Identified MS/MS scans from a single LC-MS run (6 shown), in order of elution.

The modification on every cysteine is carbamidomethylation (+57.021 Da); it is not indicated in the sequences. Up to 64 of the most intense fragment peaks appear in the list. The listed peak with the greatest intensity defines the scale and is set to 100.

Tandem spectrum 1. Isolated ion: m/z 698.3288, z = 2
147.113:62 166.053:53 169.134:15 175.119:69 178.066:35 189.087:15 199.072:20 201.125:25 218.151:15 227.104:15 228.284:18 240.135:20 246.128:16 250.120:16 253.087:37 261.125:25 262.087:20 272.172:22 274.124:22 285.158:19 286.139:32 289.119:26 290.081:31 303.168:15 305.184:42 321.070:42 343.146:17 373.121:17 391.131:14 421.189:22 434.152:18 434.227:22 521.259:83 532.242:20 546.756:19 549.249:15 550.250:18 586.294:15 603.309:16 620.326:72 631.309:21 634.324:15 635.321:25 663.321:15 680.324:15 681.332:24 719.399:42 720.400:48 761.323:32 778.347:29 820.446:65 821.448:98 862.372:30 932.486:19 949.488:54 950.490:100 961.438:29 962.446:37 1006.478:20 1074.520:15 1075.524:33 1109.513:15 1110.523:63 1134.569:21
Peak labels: 147.113 y1, 201.125 y2-NH3, 218.151 y2, 286.139 b3, 305.184 y3, 373.121 internal CET-H2O, 391.131 internal CET, 434.227 y4, 521.259 y5, 546.756 y10-NH3^2, 603.309 y6-NH3, 620.326 y6, 719.399 y7, 720.400 y7 isotope, 820.446 y8, 821.448 y8 isotope, 949.488 y9, 950.490 y9 isotope, 961.438 b9, 962.446 b9 isotope, 1109.513 y10, 1110.523 y10 isotope
Top hit: GDLCETVVSESAK via the M+1 peak
Assignment confidence: 99%
Modifications: only the fixed ones; Source protein: Metal transporter CNNM4 (A0A8R1WHP0); Stretches of unproven order: G1-L3

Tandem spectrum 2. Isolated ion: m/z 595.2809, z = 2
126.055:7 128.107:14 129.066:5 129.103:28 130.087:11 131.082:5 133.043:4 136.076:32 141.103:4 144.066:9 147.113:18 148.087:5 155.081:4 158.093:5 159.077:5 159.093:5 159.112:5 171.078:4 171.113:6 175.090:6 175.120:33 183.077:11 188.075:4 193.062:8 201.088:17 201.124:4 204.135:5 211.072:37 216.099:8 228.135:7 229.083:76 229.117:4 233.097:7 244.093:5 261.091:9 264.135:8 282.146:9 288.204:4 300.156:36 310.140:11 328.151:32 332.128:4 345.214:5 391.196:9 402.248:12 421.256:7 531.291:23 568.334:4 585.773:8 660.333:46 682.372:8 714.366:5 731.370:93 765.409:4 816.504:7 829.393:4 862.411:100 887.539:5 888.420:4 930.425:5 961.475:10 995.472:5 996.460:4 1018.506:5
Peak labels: 144.066 a1, 158.093 y1-NH3, 175.120 y1, 201.088 a2, 211.072 b2-H2O, 216.099 internal EN-CO, 228.135 internal NL, 229.083 b2, 244.093 internal EN, 288.204 y2, 300.156 a3, 310.140 b3-H2O, 328.151 b3, 332.128 internal MAE, 402.248 y3, 531.291 y4, 660.333 y5, 731.370 y6, 862.411 y7, 961.475 y8, 1018.506 y9
Top hit: [Acetyl]-EGVMAEENLR
Assignment confidence: 85%
Modifications: acetylation on the N-terminus; Stretches of unproven order: none

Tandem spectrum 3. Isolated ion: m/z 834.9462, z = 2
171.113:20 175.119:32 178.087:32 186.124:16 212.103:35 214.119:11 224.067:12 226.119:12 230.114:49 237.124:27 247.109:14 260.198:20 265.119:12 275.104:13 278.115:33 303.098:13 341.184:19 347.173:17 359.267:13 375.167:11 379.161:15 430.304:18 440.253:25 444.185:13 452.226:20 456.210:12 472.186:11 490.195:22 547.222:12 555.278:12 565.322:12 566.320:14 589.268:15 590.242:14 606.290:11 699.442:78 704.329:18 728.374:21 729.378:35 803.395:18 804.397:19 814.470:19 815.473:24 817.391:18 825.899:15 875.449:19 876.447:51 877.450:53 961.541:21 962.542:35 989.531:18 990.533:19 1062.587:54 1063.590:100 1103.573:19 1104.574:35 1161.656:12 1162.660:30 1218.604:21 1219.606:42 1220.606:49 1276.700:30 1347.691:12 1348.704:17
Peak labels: 212.103 b3-H2O, 230.114 b3, 260.198 y2, 341.184 internal PTAA, 359.267 y3, 375.167 b4-H2O, 379.161 internal TYN, 430.304 y4, 440.253 internal PTAAV, 490.195 b5-NH3, 589.268 b6-NH3, 606.290 b6, 699.442 y7, 814.470 y8, 815.473 y8 isotope, 961.541 y9, 962.542 y9 isotope, 1062.587 y10, 1063.590 y10 isotope, 1161.656 y11, 1162.660 y11 isotope
Top hit: GATYNVTFDPTAAVIK via the M+1 peak
Assignment confidence: 90%
Modifications: none; Source protein: Phosphoribosylformylglycinamidine synthase (A0A8R1WNH8); Stretches of unproven order: G1-T3, Y4-N5, P10-A12, I15-K16

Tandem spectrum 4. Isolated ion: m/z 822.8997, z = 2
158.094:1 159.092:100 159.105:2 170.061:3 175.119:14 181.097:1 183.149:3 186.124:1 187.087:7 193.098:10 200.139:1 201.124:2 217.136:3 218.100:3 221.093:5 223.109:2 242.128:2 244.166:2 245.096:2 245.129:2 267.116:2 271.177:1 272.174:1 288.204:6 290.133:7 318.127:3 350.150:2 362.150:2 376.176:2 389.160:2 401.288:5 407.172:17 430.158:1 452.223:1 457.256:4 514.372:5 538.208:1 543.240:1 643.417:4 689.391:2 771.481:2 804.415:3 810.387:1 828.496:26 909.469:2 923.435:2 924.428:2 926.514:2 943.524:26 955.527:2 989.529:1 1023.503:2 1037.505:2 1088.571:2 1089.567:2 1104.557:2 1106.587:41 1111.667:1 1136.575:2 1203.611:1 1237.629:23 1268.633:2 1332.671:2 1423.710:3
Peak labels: 158.094 y1-NH3, 159.092 W immonium, 175.119 y1, 193.098 a2, 221.093 b2, 271.177 y2-NH3, 288.204 y2, 290.133 internal WM-CO, 318.127 internal WM, 350.150 internal YW, 389.160 b3-H2O, 401.288 y3, 407.172 b3, 430.158 internal DGQE, 514.372 y4, 538.208 b4, 643.417 y5, 771.481 y6, 828.496 y7, 943.524 y8, 1088.571 y9-H2O, 1089.567 y9-NH3, 1106.587 y9, 1237.629 y10, 1423.710 y11
Top hit: GYWMYDGQELIIR via the M+1 peak
Assignment confidence: 99%
Modifications: none; Source protein: Uncharacterized protein (101744156, A0A8R2AS30); Stretches of unproven order: G1-Y2

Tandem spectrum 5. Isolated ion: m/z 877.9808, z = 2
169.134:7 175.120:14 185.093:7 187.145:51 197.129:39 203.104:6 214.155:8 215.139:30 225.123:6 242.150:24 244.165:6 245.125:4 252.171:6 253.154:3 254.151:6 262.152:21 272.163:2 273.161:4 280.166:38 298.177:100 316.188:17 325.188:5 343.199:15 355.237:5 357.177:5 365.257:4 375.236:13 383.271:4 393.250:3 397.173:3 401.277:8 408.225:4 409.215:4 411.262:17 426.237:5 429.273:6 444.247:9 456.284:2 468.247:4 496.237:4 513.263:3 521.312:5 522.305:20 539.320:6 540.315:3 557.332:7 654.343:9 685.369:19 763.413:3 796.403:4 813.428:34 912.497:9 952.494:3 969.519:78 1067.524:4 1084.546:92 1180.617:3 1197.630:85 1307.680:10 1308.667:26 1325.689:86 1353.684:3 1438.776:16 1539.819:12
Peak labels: 175.120 y1, 185.093 internal TT-H2O, 187.145 a2, 197.129 b2-H2O, 203.104 internal TT, 214.155 internal IQ-CO, 215.139 b2, 242.150 internal IQ, 245.125 y2-NH3, 262.152 y2, 298.177 b3-H2O, 316.188 b3, 325.188 internal TIQ-H2O, 343.199 internal TIQ, 355.237 internal IQL, 357.177 internal QLD, 375.236 y3, 401.277 a4, 411.262 b4-H2O, 429.273 b4, 444.247 internal TTIQ, 456.284 internal TIQL, 522.305 y4, 539.320 b5-H2O, 557.332 b5, 654.343 y11-H2O^2, 685.369 y5, 796.403 y6-NH3, 813.428 y6, 912.497 y7, 952.494 y8-NH3, 969.519 y8, 1067.524 y9-NH3, 1084.546 y9, 1197.630 y10, 1307.680 y11-H2O, 1308.667 y11-NH3, 1325.689 y11, 1438.776 y12, 1539.819 y13
Top hit: ITTIQLDGVQYFISR via the M+1 peak
Assignment confidence: 99%
Modifications: none; Stretches of unproven order: I1-T2

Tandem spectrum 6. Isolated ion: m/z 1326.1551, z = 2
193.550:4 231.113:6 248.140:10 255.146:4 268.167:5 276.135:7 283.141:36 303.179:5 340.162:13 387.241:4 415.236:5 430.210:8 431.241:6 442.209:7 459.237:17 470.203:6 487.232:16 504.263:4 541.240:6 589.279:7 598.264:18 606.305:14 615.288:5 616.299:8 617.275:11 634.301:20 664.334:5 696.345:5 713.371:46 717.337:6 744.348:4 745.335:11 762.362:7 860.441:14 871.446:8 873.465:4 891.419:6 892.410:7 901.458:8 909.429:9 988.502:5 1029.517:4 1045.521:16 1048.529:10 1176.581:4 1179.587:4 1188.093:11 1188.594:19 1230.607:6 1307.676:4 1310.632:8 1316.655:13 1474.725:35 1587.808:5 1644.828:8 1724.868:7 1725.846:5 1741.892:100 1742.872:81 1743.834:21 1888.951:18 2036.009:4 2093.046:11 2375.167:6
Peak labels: 248.140 a2, 268.167 internal PGL, 276.135 b2, 283.141 internal PGQ, 303.179 y2, 340.162 internal PGQG, 415.236 internal FPGL, 430.210 b4, 431.241 y3, 442.209 internal GQQQ, 487.232 internal PGQGF, 541.240 b5-NH3, 598.264 b6-NH3, 615.288 b6, 634.301 internal PGQGFF, 664.334 y12^2, 696.345 y6-NH3, 713.371 y6, 744.348 b7-H2O, 745.335 b7-NH3, 762.362 b7, 860.441 y7, 871.446 y16^2, 891.419 b8-H2O, 892.410 b8-NH3, 909.429 b8, 988.502 y8, 1045.521 y9, 1176.581 b11, 1179.587 y22-NH3^2, 1188.093 y22^2, 1188.594 y22^2 isotope, 1230.607 y11, 1310.632 y12-NH3, 1316.655 precursor-H2O^2, 1474.725 y13, 1587.808 y14, 1644.828 y15, 1724.868 y16-NH3, 1741.892 y16, 1888.951 y17, 2036.009 y18, 2093.046 y19, 2375.167 y22
Top hit: QFPGQGFFPGLFPGQGQFPGQQQR via the M+1 peak
Assignment confidence: 99%
Modifications: none; Source protein: Protease inhibitor 1 (692992, Q2F5I4); Stretches of unproven order: Q1-F2, P3-G4, G14-Q15, P19-Q21, Q23-R24

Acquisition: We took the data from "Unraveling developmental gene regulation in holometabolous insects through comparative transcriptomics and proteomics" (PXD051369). The sample was obtained from Bombyx mori. The sample: material: whole animal; time: pupa, day 3 post-pupation; stage: pupa. For digestion, trypsin was used. For these measurements the instrument was Orbitrap Exploris 480 and fragmentation was done by HCD.